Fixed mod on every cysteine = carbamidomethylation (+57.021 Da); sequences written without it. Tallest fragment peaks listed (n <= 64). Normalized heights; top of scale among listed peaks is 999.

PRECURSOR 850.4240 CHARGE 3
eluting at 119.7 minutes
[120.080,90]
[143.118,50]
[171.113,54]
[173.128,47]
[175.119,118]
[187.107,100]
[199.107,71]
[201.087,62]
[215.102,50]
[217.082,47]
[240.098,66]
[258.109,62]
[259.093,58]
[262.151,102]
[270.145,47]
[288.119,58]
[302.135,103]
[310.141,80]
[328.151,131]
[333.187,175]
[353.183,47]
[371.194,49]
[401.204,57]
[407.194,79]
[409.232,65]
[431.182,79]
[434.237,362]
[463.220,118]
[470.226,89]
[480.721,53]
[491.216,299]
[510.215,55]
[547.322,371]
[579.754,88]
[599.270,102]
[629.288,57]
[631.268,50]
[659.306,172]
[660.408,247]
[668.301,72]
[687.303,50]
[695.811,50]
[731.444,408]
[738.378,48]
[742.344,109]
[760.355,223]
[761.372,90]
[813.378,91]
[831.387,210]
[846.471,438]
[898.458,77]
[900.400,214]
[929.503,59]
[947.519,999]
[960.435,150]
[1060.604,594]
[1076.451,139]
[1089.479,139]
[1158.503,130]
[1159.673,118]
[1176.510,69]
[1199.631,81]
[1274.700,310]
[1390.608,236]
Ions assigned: a2+ = 171.11; y1+ = 175.12; internal-SV = 187.11; b2+ = 199.11; internal-AE = 201.09; internal-VD = 215.10; internal-ES = 217.08; internal-EE = 259.09; y2+ = 262.15; internal-PAT = 270.15; internal-TDA = 288.12; internal-TAE = 302.14; b3-H2O+ = 310.14; b3+ = 328.15; y3+ = 333.19; internal-SVDV = 401.20; internal-TAEE = 431.18; y4+ = 434.24; a4+ = 463.22; internal-PATAE = 470.23; b4+ = 491.22; y5+ = 547.32; internal-PATAEE = 599.27; b6+ = 659.31; y6+ = 660.41; y7+ = 731.44; b7-H2O+ = 742.34; b7+ = 760.36; b8-H2O+ = 813.38; b8+ = 831.39; y8+ = 846.47; y9-H2O+ = 929.50; y9+ = 947.52; b9+ = 960.44; y10+ = 1060.60; b10+ = 1089.48; b11-H2O+ = 1158.50; y11+ = 1159.67; b11+ = 1176.51; y12+ = 1274.70; b13+ = 1390.61
Best candidate: PTEYPATAEESVDVITDALLTASR, probability 0.99
Mods: none; Share of listed intensity explained: 82%; Bonds covered: 21 of 23; From protein: Probable transcriptional regulatory protein (Rv1404, P71672); Precursor neutral mass: 2548.250 Da; Cleavage: one end was not made by the enzyme

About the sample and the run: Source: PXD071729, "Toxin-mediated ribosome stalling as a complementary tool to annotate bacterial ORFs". In terms of species, the sample is from Mycobacterium tuberculosis H37Rv. The protease here was trypsin. Mass spectrometer used: Orbitrap Eclipse.